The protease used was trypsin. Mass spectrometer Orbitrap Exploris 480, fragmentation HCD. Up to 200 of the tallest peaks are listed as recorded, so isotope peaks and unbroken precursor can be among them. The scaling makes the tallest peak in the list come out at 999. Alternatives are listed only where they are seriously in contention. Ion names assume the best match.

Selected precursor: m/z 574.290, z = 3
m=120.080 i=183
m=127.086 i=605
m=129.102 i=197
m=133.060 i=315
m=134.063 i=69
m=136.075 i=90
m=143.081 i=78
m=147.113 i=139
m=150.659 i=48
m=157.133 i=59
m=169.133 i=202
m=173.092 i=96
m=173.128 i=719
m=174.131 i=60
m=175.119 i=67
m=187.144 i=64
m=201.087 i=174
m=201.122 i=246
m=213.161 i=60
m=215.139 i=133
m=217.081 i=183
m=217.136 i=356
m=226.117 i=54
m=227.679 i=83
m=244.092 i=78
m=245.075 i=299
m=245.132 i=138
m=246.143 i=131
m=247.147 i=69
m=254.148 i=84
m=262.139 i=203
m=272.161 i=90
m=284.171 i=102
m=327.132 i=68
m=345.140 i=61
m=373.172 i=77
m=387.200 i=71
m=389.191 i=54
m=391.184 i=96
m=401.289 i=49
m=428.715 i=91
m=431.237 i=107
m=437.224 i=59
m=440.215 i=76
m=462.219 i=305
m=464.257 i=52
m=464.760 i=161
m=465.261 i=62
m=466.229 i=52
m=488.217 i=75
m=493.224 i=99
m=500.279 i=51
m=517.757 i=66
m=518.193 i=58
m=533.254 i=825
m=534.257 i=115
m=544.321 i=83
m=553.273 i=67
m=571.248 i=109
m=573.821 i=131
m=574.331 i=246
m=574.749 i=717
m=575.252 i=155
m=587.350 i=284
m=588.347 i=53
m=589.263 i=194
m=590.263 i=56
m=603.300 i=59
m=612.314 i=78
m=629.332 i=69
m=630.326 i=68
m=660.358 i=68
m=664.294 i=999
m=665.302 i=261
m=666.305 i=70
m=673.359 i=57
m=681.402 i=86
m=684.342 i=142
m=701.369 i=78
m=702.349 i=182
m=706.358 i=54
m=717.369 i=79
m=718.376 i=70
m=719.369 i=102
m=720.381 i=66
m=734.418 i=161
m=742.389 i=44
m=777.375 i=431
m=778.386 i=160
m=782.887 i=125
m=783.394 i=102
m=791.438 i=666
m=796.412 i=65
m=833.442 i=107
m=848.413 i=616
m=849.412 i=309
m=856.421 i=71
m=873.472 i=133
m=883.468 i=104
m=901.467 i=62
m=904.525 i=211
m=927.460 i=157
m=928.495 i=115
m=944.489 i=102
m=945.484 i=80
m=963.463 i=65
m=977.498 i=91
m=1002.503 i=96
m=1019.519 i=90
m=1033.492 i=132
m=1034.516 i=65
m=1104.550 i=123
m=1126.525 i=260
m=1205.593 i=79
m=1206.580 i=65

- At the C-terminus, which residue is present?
  Lysine [K].

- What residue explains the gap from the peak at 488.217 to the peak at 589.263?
  Subtraction gives 101.046, which matches the residue mass of threonine (T) (101.048).

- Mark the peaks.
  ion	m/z
y1	147.113
y2	262.139
y3	391.184
y4	462.219
y5	533.254
y6	664.294
y7	777.375
y7++	389.191
y8	848.413
y9	1019.519
b2	245.132
b4	488.217
b5	589.263
b6	702.349
b7++	437.224
b8	944.489
b11++	630.326
y1-H2O	129.102
y3-H2O	373.172
y9-NH3	1002.503
b5-H2O	571.248
b6-H2O	684.342
b7-NH3	856.421
b7-NH3++	428.715
b8-NH3	927.460
a2	217.136
int(DQT-H2O)	327.132
int(DQT)	345.140
y5 isotope	534.257
b5 isotope	590.263
y6 isotope	665.302
y6 2nd isotope	666.305
y8 isotope	849.412

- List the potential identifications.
  IMDQTLK(+43.01)ALMAAEDK - 0.90

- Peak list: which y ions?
  y1, y2, y3, y4, y5, y6, y7, y8 and y9.